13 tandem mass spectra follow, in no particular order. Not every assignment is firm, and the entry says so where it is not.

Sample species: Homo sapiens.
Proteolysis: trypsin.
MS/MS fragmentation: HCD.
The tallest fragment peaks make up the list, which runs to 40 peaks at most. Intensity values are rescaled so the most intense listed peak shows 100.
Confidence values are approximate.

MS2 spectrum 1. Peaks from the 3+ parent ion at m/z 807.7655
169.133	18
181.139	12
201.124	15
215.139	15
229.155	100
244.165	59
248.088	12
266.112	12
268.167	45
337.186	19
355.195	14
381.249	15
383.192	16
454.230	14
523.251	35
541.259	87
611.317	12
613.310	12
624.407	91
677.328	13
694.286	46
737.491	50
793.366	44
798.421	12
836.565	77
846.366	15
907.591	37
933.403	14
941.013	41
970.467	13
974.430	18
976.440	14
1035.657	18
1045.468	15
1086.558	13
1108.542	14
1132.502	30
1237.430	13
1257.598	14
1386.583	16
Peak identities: 244.165 y2, 624.407 y6, 737.491 y7, 836.565 y8, 907.591 y9, 1035.657 y10, 941.013 y17^2, 383.192 b4, 454.230 b5, 541.259 b6, 266.112 b3-H2O, 523.251 b6-H2O, 355.195 a4, 268.167 int PVA, 381.249 int AVLP
Possible peptides:
#1 EGPVASPPFM[Oxidation]DLEQAVLPAVIPK (probable)
Elemental formula: C111H177N25O33S; Explained intensity: 54%; Measured neutral mass: 2420.275 Da

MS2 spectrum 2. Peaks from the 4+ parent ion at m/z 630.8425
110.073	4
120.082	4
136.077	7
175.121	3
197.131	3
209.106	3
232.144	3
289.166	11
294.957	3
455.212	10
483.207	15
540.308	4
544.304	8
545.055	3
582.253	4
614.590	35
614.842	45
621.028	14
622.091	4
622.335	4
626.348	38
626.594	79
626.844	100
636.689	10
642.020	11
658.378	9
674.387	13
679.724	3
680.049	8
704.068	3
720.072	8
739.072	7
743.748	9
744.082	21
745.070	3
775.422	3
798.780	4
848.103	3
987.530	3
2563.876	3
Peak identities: 175.121 y1, 289.166 y2, 775.422 y6, 636.689 y15^3, 674.387 y16^3, 720.072 y17^3, 540.308 y17^4, 743.748 y18^3, 483.207 b4-NH3, 626.348 p-H2O^4, 626.594 p-NH3^4, 110.073 H immonium, 120.082 F immonium, 136.077 Y immonium, 626.844 p-NH3^4 M+1, 744.082 y18^3 M+1
Possible peptides:
#1 QYAHIYATRLIQMRPFLENR (probable)
Elemental formula: C114H178N34O29S; Explained intensity: 63%; Measured neutral mass: 2519.341 Da

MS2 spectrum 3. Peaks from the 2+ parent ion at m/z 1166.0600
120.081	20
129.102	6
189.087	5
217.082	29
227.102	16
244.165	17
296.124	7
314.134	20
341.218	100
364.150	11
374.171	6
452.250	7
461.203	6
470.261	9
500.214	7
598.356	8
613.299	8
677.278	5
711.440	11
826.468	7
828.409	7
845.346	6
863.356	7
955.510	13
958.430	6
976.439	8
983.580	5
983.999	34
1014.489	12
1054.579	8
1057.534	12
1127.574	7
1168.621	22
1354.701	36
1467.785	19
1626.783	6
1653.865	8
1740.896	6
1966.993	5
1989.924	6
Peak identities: 244.165 y2, 341.218 y3, 470.261 y4, 598.356 y5, 711.440 y6, 826.468 y7, 955.510 y8, 1054.579 y9, 1168.621 y10, 1354.701 y11, 1467.785 y12, 1653.865 y13, 1740.896 y14, 1966.993 y16, 983.999 y16^2, 1057.534 y17^2, 217.082 b2, 364.150 b3, 461.203 b4, 677.278 b6, 863.356 b7, 976.439 b8, 1989.924 b16, 129.102 y1-H2O, 452.250 y4-H2O, 845.346 b7-H2O, 958.430 b8-H2O, 189.087 a2, 227.102 int PE, 296.124 int PES-H2O, 314.134 int PES, 374.171 int EFP, 500.214 int PESW, 613.299 int PESWL, 120.081 F immonium
Possible peptides:
#1 SEFPESWLWNVEDLKEPPK isolated at M+1 (probable)
Elemental formula: C109H156N24O33; Explained intensity: 93%; Measured neutral mass: 2330.105 Da (M+1 peak)

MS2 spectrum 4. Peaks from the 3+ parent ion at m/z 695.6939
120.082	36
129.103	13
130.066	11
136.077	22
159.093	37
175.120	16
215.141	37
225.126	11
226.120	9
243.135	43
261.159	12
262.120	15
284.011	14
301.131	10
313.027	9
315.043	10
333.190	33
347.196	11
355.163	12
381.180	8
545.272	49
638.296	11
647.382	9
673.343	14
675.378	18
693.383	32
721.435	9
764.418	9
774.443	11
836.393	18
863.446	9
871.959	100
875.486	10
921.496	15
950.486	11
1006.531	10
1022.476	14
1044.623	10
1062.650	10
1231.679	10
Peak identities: 175.120 y1, 333.190 y3, 545.272 y5, 836.393 y7, 1022.476 y8, 871.959 y15^2, 921.496 y16^2, 243.135 b2, 863.446 y15-NH3^2, 225.126 b2-H2O, 1044.623 b10-H2O, 215.141 a2, 226.120 int QP, 136.077 Y immonium, 159.093 W immonium
Possible peptides:
#1 ELVPGRPTLVWYQPDGTR isolated at M+1 (probable)
Elemental formula: C95H146N26O27; Explained intensity: 57%; Measured neutral mass: 2084.060 Da (M+1 peak)

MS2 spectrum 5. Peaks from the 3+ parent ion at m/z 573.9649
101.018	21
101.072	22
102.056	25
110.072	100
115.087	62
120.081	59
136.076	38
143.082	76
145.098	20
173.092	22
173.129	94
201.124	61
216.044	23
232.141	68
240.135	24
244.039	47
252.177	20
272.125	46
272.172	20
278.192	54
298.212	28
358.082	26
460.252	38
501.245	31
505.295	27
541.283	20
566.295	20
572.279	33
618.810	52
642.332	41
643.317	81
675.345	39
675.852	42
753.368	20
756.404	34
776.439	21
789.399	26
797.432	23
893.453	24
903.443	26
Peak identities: 232.141 y2, 501.245 y5, 572.279 y6, 643.317 y7, 756.404 y8, 893.453 y9, 618.810 y13^2, 675.345 y14^2, 789.399 y16^2, 143.082 b2, 272.125 b3, 566.295 b12-NH3^2, 115.087 a2, 173.129 int LS-CO, 201.124 int LS, 101.072 Q immonium, 102.056 E immonium, 110.072 H immonium, 675.852 y14^2 M+1
Possible peptides:
#1 AAEVLSQGAHLAAGPDGR (confident)
Elemental formula: C72H118N24O25; Explained intensity: 60%; Measured neutral mass: 1718.873 Da

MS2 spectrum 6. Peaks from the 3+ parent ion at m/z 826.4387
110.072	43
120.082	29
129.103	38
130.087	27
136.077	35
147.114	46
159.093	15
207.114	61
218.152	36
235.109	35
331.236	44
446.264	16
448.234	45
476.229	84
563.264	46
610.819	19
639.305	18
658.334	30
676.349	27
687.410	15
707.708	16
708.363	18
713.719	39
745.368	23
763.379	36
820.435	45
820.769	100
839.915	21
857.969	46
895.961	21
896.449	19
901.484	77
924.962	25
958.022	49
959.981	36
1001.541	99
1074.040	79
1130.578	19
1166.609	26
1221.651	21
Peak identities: 147.114 y1, 218.152 y2, 331.236 y3, 446.264 y4, 687.410 y7, 857.969 y15^2, 901.484 y16^2, 958.022 y17^2, 1001.541 y18^2, 713.719 y19^3, 476.229 b4, 563.264 b5, 676.349 b6, 763.379 b7, 895.961 b15^2, 959.981 b17^2, 1074.040 b19^2, 1130.578 b20^2, 129.103 y1-H2O, 130.087 y1-NH3, 658.334 b6-H2O, 745.368 b7-H2O, 448.234 a4, 820.435 p-H2O^3, 820.769 p-NH3^3, 110.072 H immonium, 120.082 F immonium
Possible peptides:
#1 [Gln->pyro-Glu]-QNIHSLSPQEREQFLGALDLAK (probable)
Elemental formula: C109H173N31O35; Explained intensity: 79%; Measured neutral mass: 2476.294 Da

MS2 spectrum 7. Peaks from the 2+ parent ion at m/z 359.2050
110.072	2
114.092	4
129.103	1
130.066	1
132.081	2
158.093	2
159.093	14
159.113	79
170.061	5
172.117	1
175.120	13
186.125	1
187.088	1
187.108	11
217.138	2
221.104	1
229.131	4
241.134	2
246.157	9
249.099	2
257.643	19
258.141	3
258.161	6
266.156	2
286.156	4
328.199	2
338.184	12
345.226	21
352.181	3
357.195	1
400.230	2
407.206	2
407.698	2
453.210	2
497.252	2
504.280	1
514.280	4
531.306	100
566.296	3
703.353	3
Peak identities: 175.120 y1, 246.157 y2, 345.226 y3, 531.306 y4, 266.156 y4^2, 187.108 b2, 158.093 y1-NH3, 229.131 y2-NH3, 328.199 y3-NH3, 514.280 y4-NH3, 257.643 y4-NH3^2, 159.113 a2, 258.161 int VW-CO, 286.156 int VW, 357.195 int WVA, 159.093 W immonium
Possible peptides:
#1 SVWVAR (probable)
Elemental formula: C33H52N10O8; Explained intensity: 83%; Measured neutral mass: 716.395 Da

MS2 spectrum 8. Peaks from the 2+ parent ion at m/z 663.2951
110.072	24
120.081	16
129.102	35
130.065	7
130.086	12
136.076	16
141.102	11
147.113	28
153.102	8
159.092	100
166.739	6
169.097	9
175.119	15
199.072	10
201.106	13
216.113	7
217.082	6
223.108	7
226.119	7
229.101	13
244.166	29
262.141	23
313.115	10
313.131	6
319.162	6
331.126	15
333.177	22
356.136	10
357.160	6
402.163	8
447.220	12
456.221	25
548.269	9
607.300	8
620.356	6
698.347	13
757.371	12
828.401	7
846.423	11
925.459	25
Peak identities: 147.113 y1, 262.141 y2, 319.162 y3, 456.221 y4, 757.371 y7, 828.401 y8, 925.459 y9, 129.102 y1-H2O, 130.086 y1-NH3, 141.102 int PA-CO, 169.097 int PA, 357.160 int PAMG, 607.300 int PAMGIH, 110.072 H immonium, 159.092 W immonium
Possible peptides:
#1 [Acetyl]-DGWPAMGIHGDK (probable)
Elemental formula: C58H84N16O18S; Explained intensity: 54%; Measured neutral mass: 1324.576 Da

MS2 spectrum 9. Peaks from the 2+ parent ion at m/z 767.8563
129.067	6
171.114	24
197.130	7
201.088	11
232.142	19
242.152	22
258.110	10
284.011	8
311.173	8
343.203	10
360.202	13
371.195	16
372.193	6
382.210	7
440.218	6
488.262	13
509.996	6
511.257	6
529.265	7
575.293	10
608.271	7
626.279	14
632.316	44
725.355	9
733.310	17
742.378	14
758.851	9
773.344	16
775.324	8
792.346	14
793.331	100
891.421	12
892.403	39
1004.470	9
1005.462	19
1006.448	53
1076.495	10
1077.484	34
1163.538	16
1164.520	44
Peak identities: 232.142 y2, 360.202 y3, 488.262 y4, 575.293 y5, 632.316 y6, 792.346 y7, 891.421 y8, 1006.448 y9, 1077.484 y10, 1164.520 y11, 171.114 b2, 242.152 b3, 371.195 b4, 529.265 b6, 775.324 y7-NH3, 440.218 b5-H2O, 511.257 b6-H2O, 626.279 b7-H2O, 725.355 b8-H2O, 343.203 a4, 758.851 p-H2O^2, 129.067 int GA, 201.088 int AE, 258.110 int GAE
Possible peptides:
#1 LGAESAN[Deamidated]VC[Carbamidomethyl]GSQQGR (confident)
Elemental formula: C59H99N21O25S; Explained intensity: 59%; Measured neutral mass: 1533.698 Da

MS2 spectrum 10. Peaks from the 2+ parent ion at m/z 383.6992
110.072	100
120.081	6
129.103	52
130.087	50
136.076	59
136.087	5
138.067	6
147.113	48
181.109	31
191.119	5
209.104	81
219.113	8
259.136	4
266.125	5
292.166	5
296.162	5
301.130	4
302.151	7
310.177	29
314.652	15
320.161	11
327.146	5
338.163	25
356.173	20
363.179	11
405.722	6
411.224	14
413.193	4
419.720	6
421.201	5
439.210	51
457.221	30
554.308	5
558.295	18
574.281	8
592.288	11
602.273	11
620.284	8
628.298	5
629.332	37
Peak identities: 147.113 y1, 310.177 y2, 411.224 y3, 558.295 y4, 629.332 y5, 209.104 b2, 356.173 b3, 457.221 b4, 620.284 b5, 129.103 y1-H2O, 130.087 y1-NH3, 292.166 y2-H2O, 338.163 b3-H2O, 439.210 b4-H2O, 602.273 b5-H2O, 181.109 a2, 592.288 a5, 191.119 int AF-CO, 219.113 int AF, 302.151 int AFT-H2O, 320.161 int AFT, 110.072 H immonium, 120.081 F immonium, 136.076 Y immonium
Possible peptides:
#1 HAFTYK (confident)
Elemental formula: C37H51N9O9; Explained intensity: 88%; Measured neutral mass: 765.384 Da

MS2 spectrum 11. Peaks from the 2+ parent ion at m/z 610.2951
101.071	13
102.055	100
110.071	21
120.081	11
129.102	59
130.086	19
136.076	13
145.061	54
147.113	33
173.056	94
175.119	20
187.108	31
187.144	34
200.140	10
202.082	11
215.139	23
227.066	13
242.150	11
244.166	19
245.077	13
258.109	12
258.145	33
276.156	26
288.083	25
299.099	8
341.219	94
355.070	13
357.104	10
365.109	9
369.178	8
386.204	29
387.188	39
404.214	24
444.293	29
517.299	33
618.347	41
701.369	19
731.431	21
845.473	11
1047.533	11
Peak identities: 147.113 y1, 276.156 y2, 404.214 y3, 517.299 y4, 618.347 y5, 731.431 y6, 845.473 y7, 1047.533 y9, 173.056 b1, 288.083 b2, 129.102 y1-H2O, 130.086 y1-NH3, 258.145 y2-H2O, 386.204 y3-H2O, 387.188 y3-NH3, 357.104 b3-H2O, 145.061 a1, 187.144 int LT-CO, 202.082 int SN, 215.139 int LT, 242.150 int LQ, 258.109 int QE, 101.071 Q immonium, 102.055 E immonium
Possible peptides:
#1 [Carbamyl]-EDSNLTLQEK (confident)
Elemental formula: C49H82N14O22; Explained intensity: 70%; Measured neutral mass: 1218.576 Da

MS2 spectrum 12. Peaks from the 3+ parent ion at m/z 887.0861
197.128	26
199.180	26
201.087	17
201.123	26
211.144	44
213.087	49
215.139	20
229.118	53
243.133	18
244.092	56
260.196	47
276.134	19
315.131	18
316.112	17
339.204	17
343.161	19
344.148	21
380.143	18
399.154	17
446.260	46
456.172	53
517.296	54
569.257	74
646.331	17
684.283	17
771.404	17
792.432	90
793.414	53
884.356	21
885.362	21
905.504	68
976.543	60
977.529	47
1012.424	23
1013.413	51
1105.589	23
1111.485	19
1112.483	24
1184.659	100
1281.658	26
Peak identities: 260.196 y2, 446.260 y4, 517.296 y5, 792.432 y7, 905.504 y8, 976.543 y9, 1105.589 y10, 646.331 y12^2, 213.087 b2, 399.154 b4, 456.172 b5, 569.257 b6, 684.283 b7, 884.356 b9, 1012.424 b10, 1111.485 b11, 201.087 int EA, 201.123 int ID-CO, 215.139 int EL-CO, 229.118 int ID, 243.133 int EL, 244.092 int QD, 276.134 int FQ, 315.131 int QDA, 316.112 int DEA, 885.362 b9 M+1, 1112.483 b11 M+1
Possible peptides:
#1 DPDAGIDEAQVEQDAQ[Deamidated]ALFQAGELK (possible)
#2 DPDAGIDEAQVEQDAQALFQ[Deamidated]AGELK (unlikely)
#3 DPDAGIDEAQVEQDAQALFQAGELK isolated at M+1 (unlikely)
Measured neutral mass: 2658.236 Da

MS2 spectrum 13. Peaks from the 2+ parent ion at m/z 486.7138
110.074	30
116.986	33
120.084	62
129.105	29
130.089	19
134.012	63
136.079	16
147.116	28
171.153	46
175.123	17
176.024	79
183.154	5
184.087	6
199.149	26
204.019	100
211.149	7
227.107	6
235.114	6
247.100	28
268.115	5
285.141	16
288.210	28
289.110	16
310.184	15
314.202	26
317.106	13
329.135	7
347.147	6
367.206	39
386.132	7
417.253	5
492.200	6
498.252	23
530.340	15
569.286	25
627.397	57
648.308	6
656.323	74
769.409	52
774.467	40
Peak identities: 569.286 y5, 285.141 y5^2, 136.079 Y immonium
Possible peptides:
#1 [Carbamyl]-C[Carbamidomethyl]ISAMGYK (possible)
Measured neutral mass: 971.413 Da